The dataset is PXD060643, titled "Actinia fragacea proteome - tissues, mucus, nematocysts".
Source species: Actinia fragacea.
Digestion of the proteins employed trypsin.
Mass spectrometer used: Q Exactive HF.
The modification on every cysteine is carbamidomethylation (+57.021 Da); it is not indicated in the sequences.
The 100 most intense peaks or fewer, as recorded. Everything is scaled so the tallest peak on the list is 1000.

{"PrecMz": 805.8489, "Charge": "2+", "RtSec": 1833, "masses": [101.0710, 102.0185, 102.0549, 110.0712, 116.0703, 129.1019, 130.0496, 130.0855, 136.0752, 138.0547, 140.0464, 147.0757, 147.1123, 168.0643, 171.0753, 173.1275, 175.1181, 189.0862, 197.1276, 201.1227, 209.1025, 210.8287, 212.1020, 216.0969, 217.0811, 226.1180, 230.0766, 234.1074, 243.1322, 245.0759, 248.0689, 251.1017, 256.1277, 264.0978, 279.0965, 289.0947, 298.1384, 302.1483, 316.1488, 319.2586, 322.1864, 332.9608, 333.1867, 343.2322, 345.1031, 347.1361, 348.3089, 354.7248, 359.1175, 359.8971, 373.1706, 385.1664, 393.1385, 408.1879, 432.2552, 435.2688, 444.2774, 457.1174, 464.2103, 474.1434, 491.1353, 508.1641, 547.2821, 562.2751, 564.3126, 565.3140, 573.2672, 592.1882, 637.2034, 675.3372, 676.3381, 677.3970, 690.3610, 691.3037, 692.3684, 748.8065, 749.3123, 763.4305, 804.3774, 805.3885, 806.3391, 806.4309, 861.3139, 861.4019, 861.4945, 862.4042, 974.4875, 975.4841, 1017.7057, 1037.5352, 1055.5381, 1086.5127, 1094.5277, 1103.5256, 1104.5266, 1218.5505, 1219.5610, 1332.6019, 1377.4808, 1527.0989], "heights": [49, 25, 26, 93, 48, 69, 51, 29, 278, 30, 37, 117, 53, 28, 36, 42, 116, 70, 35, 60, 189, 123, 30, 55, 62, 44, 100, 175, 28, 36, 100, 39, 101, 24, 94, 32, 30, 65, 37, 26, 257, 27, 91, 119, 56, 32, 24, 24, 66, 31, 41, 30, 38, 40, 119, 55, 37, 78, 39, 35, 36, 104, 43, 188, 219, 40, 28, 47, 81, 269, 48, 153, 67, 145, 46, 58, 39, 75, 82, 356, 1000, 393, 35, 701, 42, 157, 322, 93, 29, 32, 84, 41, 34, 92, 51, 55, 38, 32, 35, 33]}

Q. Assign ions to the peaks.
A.
175.1181 → y1 +R
333.1867 → y3 +SA
432.2552 → y4 +V
547.2821 → y5 +D
675.3372 → y7 +GA
861.4019 → y9 +GE
974.4875 → y10 +L
1103.5256 → y11 +E
1218.5505 → y12 +D
1332.6019 → y13 +N
279.0965 → b2 +YD
393.1385 → b3 +N
508.1641 → b4 +D
637.2034 → b5 +E
1086.5127 → y11-NH3
491.1353 → b4-NH3
251.1017 → a2
345.1031 → int DND
359.1175 → int NDE
373.1706 → int ADVS
474.1434 → int DNDE
102.0549 → imm E
136.0752 → imm Y
676.3381 → y7 M+1
862.4042 → y9 M+1
975.4841 → y10 M+1
1104.5266 → y11 M+1
1219.5610 → y12 M+1

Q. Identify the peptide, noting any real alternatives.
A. YDNDELGEGADVSAR
Probability: 99%

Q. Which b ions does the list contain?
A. b2, b3, b4 and b5.

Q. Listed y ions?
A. y1, y3, y4, y5, y7, y9, y10, y11, y12 and y13.

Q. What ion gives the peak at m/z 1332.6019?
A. Peak at m/z 1332.6019, assigned y13: the last 13 residues (NDELGEGADVSAR), charge 1+.

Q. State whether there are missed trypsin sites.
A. None present.